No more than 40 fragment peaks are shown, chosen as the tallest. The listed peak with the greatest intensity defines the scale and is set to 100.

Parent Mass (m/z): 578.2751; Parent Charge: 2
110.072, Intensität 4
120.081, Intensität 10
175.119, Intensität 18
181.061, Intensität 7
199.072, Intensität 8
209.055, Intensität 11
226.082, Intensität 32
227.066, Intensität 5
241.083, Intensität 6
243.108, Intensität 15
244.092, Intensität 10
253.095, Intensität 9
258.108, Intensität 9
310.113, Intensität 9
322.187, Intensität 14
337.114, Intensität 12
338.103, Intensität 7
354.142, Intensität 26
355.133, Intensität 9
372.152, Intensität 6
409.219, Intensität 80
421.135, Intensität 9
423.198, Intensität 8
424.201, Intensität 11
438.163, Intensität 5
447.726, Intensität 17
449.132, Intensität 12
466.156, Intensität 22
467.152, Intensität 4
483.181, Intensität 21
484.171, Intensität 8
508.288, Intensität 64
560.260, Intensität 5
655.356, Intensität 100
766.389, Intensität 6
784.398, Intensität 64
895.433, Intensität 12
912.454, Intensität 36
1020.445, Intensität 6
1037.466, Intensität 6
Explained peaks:
ion	m/z
y1	175.119
y2	322.187
y3	409.219
y4	508.288
y5	655.356
y6	784.398
y7	912.454
b2	244.092
b3	372.152
y6-H2O	766.389
y7-NH3	895.433
y7-H2O++	447.726
b2-H2O	226.082
b2-NH3	227.066
b3-H2O	354.142
b4-H2O	483.181
b4-NH3	484.171
internal-NQ	243.108
internal-QE	258.108
F immonium	120.081
Suggested sequence: ENQEFVSFR
Assignment confidence: high
Precursor error: +0.0 ppm | Backbone bonds with an ion: 7 of 8 | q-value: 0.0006

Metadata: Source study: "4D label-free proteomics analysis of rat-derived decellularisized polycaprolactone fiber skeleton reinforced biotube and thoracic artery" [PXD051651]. The sample under study is from Rattus norvegicus. Conditions of this sample: material: decellularized polycaprolactone fiber reinforced biotube. The protease used was trypsin. How were the spectra acquired? On Orbitrap Fusion, using HCD.